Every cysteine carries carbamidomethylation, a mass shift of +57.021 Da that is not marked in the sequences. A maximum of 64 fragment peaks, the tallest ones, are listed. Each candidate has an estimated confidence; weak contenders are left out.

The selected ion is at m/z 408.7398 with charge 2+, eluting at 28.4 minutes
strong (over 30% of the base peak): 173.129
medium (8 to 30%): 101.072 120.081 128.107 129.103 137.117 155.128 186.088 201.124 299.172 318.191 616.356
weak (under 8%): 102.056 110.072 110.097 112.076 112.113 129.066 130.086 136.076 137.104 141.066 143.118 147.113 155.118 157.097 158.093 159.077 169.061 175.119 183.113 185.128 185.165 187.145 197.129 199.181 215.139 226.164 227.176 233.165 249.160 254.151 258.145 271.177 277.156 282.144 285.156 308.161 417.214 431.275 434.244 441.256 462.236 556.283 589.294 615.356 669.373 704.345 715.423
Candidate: TVGQLYK[+8.0142] - 0.99
Modifications: a heavy SILAC label on K7 | Formula: C31[13C]6H61N7[15N]2O11 | Theoretical neutral mass: 815.4633 Da | Mass error: +2.2 ppm | Explained intensity: 74% | Measured neutral mass: 815.465 Da | Residues the ladder does not order: none
Identified fragments: 155.128 y1, 318.191 y2, 431.275 y3, 616.356 y5, 715.423 y6, 201.124 b2, 258.145 b3, 137.117 y1-18, 183.113 b2-18, 173.129 a2, 129.103 int VG-28, 157.097 int VG, 158.093 int GQ-28, 186.088 int GQ, 249.160 int LY-28, 277.156 int LY, 285.156 int VGQ, 299.172 int GQL, 462.236 int GQLY, 101.072 imm Q, 136.076 imm Y

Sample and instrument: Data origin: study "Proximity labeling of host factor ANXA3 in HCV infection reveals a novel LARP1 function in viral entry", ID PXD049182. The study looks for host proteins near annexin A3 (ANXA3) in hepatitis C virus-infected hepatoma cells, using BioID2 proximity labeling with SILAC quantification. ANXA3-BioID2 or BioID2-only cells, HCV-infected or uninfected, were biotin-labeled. The digest was prepared with trypsin. Measured on Q Exactive (HCD).